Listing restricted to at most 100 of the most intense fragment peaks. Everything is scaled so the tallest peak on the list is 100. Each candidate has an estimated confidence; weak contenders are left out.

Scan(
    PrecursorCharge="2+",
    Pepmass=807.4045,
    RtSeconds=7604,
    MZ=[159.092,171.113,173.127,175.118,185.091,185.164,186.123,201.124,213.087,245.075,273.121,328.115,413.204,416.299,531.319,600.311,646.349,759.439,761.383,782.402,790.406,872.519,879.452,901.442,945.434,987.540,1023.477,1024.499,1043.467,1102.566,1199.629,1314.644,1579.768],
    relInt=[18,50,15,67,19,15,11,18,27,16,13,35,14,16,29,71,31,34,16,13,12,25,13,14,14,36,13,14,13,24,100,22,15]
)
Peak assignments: b2 171.11; y1 175.12; internal DP-28 185.09; internal DP 213.09; internal ED 245.08; internal DPD 328.12; y3 416.30; y4 531.32; y10(2+) 600.31; y5 646.35; y6 759.44; y7 872.52; y8 987.54; y9 1102.57; y10 1199.63; y11 1314.64
Ranking: {"GLEDPDDLIDDLKR": "99%"}
Formula: C68H112N18O27
Share of listed intensity explained: 71%
Organism: Cupriavidus metallidurans
Measured neutral mass: 1612.794 Da

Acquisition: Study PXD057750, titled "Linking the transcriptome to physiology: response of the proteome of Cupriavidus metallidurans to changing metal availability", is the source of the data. Taxonomy: Cupriavidus metallidurans CH34. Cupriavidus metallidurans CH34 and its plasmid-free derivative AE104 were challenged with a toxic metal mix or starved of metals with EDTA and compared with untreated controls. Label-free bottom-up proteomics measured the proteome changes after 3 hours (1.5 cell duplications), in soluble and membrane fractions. The protease here was trypsin. Data were collected with HCD fragmentation on Orbitrap Exploris 480.